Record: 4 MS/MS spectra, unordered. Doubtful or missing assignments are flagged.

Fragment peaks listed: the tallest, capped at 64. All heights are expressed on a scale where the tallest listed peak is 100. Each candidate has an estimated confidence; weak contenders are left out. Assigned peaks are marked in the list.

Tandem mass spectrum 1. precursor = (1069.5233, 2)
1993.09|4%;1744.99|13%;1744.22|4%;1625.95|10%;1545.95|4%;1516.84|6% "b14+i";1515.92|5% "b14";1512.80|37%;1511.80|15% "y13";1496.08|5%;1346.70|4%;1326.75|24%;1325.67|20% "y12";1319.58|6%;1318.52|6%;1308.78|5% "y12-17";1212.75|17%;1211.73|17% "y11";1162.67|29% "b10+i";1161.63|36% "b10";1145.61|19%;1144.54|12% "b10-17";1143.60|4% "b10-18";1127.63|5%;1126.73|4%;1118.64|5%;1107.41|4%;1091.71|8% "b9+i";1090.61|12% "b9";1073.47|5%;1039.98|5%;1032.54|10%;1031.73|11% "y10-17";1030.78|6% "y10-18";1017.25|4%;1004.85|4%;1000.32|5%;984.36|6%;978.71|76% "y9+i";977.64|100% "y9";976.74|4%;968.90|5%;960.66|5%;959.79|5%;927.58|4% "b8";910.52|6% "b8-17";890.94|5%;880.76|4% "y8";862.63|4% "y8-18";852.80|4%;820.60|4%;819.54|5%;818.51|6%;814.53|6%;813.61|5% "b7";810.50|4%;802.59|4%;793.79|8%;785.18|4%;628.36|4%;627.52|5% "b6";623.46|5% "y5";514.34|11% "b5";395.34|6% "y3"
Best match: AAEEIIWNYAPSGIDIFTK, probability 90%
Molecular formula: C100H148N22O30; Monoisotopic mass: 2137.0732 Da; Intensity explained: 59%; Bonds covered: 9 of 18; Protein match: Ceruloplasmin (CP, P00450); Protein positions: 377-395

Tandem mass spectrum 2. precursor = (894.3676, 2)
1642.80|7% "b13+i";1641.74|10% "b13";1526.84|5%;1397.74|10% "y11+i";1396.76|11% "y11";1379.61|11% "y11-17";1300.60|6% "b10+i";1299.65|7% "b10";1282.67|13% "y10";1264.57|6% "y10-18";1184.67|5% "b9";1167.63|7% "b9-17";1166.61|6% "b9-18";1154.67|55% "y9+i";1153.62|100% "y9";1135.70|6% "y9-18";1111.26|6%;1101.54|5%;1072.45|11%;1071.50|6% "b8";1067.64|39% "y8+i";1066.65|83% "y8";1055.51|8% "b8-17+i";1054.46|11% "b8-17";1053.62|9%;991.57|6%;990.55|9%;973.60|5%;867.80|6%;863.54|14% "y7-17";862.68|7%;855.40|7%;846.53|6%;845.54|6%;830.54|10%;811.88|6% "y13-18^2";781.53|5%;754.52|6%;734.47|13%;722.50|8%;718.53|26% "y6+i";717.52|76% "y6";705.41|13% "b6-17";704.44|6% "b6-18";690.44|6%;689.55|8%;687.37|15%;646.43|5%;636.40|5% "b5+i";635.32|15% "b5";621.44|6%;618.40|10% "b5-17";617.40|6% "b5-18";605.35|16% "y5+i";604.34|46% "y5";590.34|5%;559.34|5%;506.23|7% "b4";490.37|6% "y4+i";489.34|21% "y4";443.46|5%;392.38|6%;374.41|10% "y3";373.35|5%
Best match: FDENESWYLDDNIK, probability 99%
Molecular formula: C80H110N18O29; Monoisotopic mass: 1786.7686 Da; Intensity explained: 78%; Bonds covered: 9 of 13; Protein match: Ceruloplasmin (CP, P00450); Protein positions: 923-936

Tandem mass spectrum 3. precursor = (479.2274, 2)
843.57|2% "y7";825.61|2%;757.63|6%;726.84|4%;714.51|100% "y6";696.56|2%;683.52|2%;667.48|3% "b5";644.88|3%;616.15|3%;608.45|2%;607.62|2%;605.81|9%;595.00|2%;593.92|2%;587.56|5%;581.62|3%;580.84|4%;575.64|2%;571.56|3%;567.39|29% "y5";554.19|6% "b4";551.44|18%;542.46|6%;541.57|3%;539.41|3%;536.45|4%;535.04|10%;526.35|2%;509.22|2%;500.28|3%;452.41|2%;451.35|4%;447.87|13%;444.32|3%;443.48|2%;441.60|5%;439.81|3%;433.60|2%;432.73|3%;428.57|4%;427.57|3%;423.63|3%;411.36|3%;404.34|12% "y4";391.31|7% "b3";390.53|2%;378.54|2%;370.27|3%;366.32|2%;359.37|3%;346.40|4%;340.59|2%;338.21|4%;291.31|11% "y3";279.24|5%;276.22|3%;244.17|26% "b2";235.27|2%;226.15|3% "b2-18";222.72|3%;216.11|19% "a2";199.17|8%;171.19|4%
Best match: [Carbamidomethyl]-GEFYIGSK, probability 75% / GE[Carbamidomethyl]FYIGSK, probability 10%
Too few site-determining ions to place the modification firmly.
Protein match: Ceruloplasmin (CP, P00450); Protein positions: 771-778

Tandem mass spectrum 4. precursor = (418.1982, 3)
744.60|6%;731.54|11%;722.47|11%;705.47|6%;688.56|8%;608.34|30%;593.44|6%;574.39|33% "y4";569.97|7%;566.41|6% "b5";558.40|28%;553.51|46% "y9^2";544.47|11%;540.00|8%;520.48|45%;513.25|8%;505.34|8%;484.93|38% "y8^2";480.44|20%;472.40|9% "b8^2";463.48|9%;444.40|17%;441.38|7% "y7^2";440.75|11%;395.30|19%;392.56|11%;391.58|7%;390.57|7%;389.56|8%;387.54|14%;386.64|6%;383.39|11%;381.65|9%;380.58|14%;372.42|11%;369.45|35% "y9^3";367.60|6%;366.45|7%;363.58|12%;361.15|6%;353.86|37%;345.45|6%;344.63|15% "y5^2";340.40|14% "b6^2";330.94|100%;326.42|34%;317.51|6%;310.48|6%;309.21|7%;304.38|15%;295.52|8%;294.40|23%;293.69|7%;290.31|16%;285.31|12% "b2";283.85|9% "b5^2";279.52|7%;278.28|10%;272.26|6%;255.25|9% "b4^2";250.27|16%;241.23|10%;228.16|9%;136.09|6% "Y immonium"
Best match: FHSHGITYYK, probability 99%
Molecular formula: C60H81N15O15; Monoisotopic mass: 1251.6037 Da; Intensity explained: 25%; Bonds covered: 7 of 9; Protein match: Ceruloplasmin (CP, P00450); Protein positions: 119-128

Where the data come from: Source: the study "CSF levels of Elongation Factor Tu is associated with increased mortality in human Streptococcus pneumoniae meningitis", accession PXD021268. Taxonomy: Homo sapiens. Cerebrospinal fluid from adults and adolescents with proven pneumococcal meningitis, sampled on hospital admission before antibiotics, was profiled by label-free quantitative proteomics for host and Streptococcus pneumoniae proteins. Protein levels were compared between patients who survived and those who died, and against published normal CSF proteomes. The proteins underwent trypsin digestion. The peptide ions were fragmented by CID; the mass spectrometer was LTQ Orbitrap. Fragment tolerance: 0.5 m/z.